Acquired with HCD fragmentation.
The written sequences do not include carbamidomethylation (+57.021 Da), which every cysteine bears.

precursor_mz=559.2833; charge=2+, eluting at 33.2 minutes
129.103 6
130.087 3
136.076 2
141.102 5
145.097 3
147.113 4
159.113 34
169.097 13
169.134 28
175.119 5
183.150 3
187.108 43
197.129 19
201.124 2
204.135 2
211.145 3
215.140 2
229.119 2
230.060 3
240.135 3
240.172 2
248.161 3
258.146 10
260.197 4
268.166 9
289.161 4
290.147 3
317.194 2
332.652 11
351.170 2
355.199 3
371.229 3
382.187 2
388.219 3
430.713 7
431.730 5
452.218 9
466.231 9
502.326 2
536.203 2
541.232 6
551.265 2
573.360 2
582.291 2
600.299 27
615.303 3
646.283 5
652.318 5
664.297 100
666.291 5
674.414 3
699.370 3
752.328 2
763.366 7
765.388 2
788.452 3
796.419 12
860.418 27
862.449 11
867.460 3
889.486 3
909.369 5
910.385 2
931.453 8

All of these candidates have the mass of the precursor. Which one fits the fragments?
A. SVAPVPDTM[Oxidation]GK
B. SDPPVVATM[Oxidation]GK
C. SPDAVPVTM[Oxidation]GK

A. The b and y ions that match come to 15 for A, 4 for B and 4 for C.

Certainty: confident
Explained peaks: 129.103 -> y1-H2O+, 130.087 -> y1-NH3+, 147.113 -> y1+, 159.113 -> a2+, 169.097 -> b2-H2O+, 169.134 -> int(PV-CO), 187.108 -> b2+, 197.129 -> int(PV), 204.135 -> y2+, 240.135 -> b3-H2O+, 258.146 -> b3+, 268.166 -> int(VAP), 332.652 -> y6++, 351.170 -> y3+, 355.199 -> b4+, 382.187 -> y7++, 388.219 -> y4-CH4SO+, 430.713 -> y8++, 452.218 -> y4+, 466.231 -> y9++, 600.299 -> y6-CH4SO+, 646.283 -> y6-H2O+, 664.297 -> y6+, 699.370 -> y7-CH4SO+, 763.366 -> y7+, 796.419 -> y8-CH4SO+, 860.418 -> y8+, 867.460 -> y9-CH4SO+, 931.453 -> y9+